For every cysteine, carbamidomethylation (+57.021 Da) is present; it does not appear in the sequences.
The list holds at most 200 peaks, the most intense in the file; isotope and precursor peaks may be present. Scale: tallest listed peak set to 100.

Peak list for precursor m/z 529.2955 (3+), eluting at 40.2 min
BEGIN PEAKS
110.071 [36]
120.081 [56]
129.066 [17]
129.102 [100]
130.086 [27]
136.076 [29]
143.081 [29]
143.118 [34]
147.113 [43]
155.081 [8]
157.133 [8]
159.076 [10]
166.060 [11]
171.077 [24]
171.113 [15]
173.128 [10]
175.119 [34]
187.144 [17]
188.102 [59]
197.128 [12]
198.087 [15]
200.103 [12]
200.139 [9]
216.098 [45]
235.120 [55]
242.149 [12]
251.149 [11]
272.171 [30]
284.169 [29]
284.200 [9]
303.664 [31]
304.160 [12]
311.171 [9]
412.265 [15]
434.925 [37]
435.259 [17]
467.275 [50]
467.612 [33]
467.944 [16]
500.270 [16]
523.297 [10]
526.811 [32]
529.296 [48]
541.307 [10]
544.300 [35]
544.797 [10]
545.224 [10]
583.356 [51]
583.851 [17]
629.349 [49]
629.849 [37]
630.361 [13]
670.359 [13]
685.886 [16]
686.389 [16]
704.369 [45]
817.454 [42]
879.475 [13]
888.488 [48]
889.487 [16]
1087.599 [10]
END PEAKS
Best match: NTLGLAQALYEKHK, firm, 99%
PTMs: none | Molecular formula: C71H116N20O21 | Calculated monoisotopic mass: 1584.8624 Da | Share of listed intensity explained: 56% | Precursor neutral mass: 1584.865 Da
Annotation: 147.113 = y1; 284.169 = y2; 412.265 = y3; 541.307 = y4; 704.369 = y5; 817.454 = y6; 888.488 = y7; 1087.599 = y9; 544.300 = y9^2; 629.349 = y11^2; 685.886 = y12^2; 216.098 = b2; 129.102 = y1-H2O; 130.086 = y1-NH3; 500.270 = y8-NH3^2; 198.087 = b2-H2O; 311.171 = b3-H2O; 188.102 = a2; 523.297 = prec-H2O^3; 529.296 = prec^3; 143.118 = internal-LG-CO; 171.113 = internal-LG; 200.103 = internal-AQ; 242.149 = internal-GLA; 110.071 = imm H; 136.076 = imm Y; 544.797 = y9^2 M+1; 629.849 = y11^2 M+1; 686.389 = y12^2 M+1; 889.487 = y7 M+1

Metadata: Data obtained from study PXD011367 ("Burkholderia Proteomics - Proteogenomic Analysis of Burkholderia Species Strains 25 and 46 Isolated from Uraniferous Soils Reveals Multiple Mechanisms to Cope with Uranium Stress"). organism=Burkholderia sp. H5.7(2011). Experimental condition: strain: SRS-46; genome: SAMN08567954; material: cells; treatment: uranyl nitrate; dose: 1000 µM uranium; time: 1 day; medium: 4 M medium with 0.04% yeast extract. Proteolysis was carried out with trypsin. What were the spectra measured on? Q Exactive.